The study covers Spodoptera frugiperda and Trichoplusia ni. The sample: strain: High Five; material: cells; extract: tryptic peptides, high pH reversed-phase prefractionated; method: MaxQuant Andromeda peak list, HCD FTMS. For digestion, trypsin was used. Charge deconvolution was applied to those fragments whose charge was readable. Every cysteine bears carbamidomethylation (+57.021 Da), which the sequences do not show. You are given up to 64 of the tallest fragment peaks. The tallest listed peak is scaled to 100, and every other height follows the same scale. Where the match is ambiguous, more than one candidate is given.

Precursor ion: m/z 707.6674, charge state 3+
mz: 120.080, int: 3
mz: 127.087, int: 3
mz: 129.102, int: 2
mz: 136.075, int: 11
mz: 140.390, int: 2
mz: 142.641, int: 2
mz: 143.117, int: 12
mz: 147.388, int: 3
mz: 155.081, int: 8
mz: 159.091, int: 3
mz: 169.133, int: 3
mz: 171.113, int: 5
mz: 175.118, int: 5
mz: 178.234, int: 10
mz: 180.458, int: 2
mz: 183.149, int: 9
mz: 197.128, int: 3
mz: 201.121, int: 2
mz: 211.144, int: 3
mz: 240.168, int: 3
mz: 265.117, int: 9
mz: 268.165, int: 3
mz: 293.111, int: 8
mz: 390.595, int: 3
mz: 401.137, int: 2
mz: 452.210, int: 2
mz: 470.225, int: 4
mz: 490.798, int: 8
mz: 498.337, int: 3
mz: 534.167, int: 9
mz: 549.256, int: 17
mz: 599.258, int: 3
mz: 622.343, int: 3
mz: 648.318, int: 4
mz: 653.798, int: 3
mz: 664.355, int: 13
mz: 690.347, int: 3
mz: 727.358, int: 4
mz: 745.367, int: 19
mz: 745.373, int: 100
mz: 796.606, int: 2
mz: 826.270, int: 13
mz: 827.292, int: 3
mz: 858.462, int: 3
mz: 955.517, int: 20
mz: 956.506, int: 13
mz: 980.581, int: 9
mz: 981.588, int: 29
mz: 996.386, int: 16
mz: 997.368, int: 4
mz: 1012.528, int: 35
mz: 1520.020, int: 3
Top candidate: YESSDEDIGIGPLPVGSEEK
ID confidence: 90%
Modified residues: none
Formula: C91H141N21O37
Precursor error: +0.3 ppm
Intensity explained: 64%
Backbone bonds with an ion: 9 of 19
Protein's organism: Trichoplusia ni
Order taken from the database: Y1-E2, S3-D7, I8-G9, G16-K20
Fragment matches:
  127.09 internal GP-CO
  129.10 y1-H2O
  136.08 immonium Y
  143.12 internal IG-CO
  155.08 internal GP
  169.13 internal PV-CO
  171.11 internal IG
  183.15 internal PL-CO
  197.13 internal PV
  211.14 internal PL
  265.12 a2
  268.17 internal IGP
  293.11 b2
  470.23 internal PVGSE
  549.26 y5
  648.32 y6
  727.36 y7-H2O
  745.37 y7
  826.27 b7
  858.46 y8
  955.52 y9
  996.39 b9
  1012.53 y10